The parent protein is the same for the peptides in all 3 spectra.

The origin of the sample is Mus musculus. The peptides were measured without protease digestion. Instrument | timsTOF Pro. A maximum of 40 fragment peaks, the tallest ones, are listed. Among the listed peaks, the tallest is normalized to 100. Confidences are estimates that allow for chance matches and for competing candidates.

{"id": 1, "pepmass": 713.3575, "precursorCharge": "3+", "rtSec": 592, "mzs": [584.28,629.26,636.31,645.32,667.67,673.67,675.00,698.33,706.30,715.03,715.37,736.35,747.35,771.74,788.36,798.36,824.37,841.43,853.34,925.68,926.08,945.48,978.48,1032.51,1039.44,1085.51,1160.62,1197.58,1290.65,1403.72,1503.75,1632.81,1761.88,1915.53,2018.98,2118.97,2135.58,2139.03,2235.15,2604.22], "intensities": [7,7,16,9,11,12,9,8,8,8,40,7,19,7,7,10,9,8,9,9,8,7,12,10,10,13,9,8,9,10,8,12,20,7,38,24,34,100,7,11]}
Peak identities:
736.35 y6
978.48 y8 +EL
747.35 b6
1032.51 b9 +LTA
1160.62 b10 +K
645.32 b11++ +E
1632.81 b14 +LTE
1761.88 b15 +E
945.48 b16++ +K
2018.98 b17 +E
Likeliest peptide: SREKMDLTAKELTEEKET
P(correct): 0.99

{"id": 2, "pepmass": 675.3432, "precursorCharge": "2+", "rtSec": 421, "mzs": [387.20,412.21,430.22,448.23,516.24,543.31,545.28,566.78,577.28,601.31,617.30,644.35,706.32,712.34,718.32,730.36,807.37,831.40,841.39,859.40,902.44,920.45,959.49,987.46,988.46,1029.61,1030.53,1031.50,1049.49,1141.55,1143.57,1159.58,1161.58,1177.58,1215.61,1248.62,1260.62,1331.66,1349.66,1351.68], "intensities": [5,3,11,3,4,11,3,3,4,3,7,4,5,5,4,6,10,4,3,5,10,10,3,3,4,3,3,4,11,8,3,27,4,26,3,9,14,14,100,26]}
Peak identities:
448.23 y4
577.28 y5 +E
706.32 y6 +E
807.37 y7 +T
920.45 y8 +L
1049.49 y9 +E
1177.58 y10 +K
1248.62 y11 +A
430.22 b4
543.31 b5 +L
644.35 b6 +T
387.20 b7++ +E
902.44 b8 +E
1030.53 b9 +K
1159.58 b10 +E
1260.62 b11 +T
516.24 y9-H2O++
412.21 b4-H2O
1141.55 b10-H2O
1349.66 precursor
Likeliest peptide: TAKELTEEKETA
P(correct): 0.99

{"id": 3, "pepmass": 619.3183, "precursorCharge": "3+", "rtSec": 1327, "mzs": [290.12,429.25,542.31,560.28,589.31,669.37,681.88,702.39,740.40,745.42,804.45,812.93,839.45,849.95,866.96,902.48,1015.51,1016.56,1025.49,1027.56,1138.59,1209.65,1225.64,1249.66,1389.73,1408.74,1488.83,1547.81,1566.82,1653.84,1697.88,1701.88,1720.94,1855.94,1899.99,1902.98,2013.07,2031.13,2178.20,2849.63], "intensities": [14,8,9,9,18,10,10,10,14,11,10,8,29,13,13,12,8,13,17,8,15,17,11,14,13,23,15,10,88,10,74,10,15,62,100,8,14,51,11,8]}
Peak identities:
589.31 y4
702.39 y5 +I
839.45 y6 +H
1138.59 y9 +IAD
1209.65 y10 +A
669.37 y11++ +K
740.40 y13++ +AA
1566.82 y14 +S
1697.88 y15 +M
290.12 b3 +SAM
902.48 b10
1249.66 b13-H2O
1855.94 precursor
Likeliest peptide: SAMSAAKAIADHIRDIW
P(correct): 0.99

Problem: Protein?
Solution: Malate dehydrogenase, cytoplasmic (Mdh1, P14152).

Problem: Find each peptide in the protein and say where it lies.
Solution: SAMSAAKAIADHIRDIW (242-258), SREKMDLTAKELTEEKET (309-326), TAKELTEEKETA (316-327).

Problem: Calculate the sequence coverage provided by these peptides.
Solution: Residue count: 36 covered of 334 total (11%).